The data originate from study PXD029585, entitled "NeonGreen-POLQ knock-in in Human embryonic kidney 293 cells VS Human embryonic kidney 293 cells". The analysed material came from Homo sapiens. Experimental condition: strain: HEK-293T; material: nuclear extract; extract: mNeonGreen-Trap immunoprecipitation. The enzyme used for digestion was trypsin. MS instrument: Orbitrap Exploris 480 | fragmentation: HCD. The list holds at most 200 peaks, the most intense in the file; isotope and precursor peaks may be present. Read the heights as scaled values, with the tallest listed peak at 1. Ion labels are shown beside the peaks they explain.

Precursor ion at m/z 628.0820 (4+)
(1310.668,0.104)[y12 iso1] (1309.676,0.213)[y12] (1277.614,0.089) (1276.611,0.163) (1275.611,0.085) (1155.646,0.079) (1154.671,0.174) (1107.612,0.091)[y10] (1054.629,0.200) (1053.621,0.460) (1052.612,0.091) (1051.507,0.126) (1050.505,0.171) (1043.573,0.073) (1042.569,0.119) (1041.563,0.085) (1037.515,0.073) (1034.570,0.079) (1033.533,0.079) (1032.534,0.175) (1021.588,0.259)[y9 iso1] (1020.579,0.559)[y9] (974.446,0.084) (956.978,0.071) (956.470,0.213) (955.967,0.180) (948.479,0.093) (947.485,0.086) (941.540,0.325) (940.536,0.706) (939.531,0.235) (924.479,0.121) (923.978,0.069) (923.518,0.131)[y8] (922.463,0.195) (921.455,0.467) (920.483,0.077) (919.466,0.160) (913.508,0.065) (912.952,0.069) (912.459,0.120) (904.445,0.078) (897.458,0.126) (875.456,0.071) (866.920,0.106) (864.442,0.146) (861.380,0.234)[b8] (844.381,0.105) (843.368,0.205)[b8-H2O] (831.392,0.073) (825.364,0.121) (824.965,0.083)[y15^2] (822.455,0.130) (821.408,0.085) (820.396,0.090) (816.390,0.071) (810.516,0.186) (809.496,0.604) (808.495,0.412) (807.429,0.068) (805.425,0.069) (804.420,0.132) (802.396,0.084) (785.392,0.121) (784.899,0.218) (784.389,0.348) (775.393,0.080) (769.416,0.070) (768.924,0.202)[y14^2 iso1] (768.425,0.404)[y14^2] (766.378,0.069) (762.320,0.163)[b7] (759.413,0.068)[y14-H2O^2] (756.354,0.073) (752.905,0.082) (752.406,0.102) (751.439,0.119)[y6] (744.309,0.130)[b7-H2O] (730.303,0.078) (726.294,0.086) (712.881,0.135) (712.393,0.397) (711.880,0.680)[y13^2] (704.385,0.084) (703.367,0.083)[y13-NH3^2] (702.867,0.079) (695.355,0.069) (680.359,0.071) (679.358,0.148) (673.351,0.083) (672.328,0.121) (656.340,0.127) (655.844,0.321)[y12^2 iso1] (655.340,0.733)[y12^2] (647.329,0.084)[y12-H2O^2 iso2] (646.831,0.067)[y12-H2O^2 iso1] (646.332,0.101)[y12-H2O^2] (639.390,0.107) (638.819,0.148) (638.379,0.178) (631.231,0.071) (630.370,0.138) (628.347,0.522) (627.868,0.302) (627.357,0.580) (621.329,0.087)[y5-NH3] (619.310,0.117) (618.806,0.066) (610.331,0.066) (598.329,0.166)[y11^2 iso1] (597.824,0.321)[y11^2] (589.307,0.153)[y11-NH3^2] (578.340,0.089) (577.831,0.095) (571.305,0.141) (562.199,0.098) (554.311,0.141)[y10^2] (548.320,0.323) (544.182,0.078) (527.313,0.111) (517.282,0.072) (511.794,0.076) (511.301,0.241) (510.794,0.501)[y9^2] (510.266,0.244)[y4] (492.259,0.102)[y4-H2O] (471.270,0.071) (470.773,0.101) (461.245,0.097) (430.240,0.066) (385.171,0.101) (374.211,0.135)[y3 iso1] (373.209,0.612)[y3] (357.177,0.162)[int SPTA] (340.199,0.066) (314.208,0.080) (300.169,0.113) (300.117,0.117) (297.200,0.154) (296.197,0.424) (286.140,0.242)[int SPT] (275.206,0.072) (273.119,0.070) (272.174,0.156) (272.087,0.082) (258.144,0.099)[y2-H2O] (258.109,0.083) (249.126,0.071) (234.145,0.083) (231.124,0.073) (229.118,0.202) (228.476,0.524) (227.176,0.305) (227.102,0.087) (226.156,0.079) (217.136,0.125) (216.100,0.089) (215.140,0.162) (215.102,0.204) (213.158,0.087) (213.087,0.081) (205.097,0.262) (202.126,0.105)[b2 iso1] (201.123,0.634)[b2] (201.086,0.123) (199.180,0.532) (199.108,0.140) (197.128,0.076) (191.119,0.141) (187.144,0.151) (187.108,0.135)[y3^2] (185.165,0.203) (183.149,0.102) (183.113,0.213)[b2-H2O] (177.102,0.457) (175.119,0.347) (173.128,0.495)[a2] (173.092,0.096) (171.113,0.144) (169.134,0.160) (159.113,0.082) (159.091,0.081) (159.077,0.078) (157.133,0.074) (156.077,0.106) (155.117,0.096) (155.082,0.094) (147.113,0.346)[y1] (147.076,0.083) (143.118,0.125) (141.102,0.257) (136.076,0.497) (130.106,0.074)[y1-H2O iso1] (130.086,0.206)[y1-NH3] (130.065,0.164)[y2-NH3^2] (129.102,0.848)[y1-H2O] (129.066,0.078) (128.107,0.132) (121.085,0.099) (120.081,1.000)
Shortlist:
#1 LSETEDSVIIIDSSPTALKHPEK, 99%
Elemental formula: C109H181N27O40; Theoretical neutral mass: 2508.2959 Da; Precursor error: +1.2 ppm; Explained intensity: 31%; Bonds covered: 14 of 22; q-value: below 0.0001; Source protein: ATPase family AAA domain-containing protein 5 (ATAD5, Q96QE3); Residues: 743-765; Order not shown by the fragments: L1-S2, E3-S7, T16-A17, L18-K19, P21-E22
Probable second peptide in the scan: VTIMGIYSIKK (2+, m/z 626.87): 275.206 -> y2 | 314.208 -> b3 | 808.495 -> y7 | 939.531 -> y8 | 1052.612 -> y9